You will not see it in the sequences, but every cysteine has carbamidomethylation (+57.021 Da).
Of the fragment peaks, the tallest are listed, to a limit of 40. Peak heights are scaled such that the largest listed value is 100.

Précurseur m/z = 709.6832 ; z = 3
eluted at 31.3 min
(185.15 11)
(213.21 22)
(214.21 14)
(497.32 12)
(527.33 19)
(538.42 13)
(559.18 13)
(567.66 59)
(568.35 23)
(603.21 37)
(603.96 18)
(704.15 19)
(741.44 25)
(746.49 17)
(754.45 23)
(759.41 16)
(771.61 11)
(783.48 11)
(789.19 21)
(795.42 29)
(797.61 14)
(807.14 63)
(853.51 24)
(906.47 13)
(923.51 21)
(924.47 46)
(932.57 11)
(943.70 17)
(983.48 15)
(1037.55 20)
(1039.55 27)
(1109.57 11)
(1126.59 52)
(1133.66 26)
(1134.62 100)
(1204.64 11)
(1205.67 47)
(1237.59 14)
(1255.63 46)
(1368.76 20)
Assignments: b5-H2O (497.32), y4 (527.33), y14+++ (538.42), b7-H2O (741.44), y6 (754.45), b7 (759.41), y14++ (807.14), y7 (853.51), y17++ (943.70), y9 (1039.55), y10-NH3 (1109.57), y10 (1126.59), y11-H2O (1237.59), y11 (1255.63), y12 (1368.76)
ID: QLSGEPFLESGEVNIHNEK [confident, 99%]
Molecular formula: C92H143N25O33; Monoisotopic mass: 2126.0280 Da; Share of listed intensity explained: 38%; Backbone bonds with an ion: 9 of 18; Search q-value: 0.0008; Precursor neutral mass: 2126.028 Da; Residues the ladder does not order: Q1-L2, S3-E5, P6-F7, G11-E12, N14-I15, H16-K19

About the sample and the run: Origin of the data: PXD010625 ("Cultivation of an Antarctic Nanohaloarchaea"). Sample details: run type: fraction series; organism: Candidatus Nanohaloarchaeum antarcticus with Halorubrum lacusprofundi (enrichment co-culture); material: cells (whole cell protein extract); extract: SDS-PAGE gel slice, in-gel trypsin digest; fraction: gel slice 95-175 kDa. The proteins were cleaved with trypsin. Run on Orbitrap Fusion Lumos. Low-resolution MS/MS; allow 0.5 m/z on fragment masses.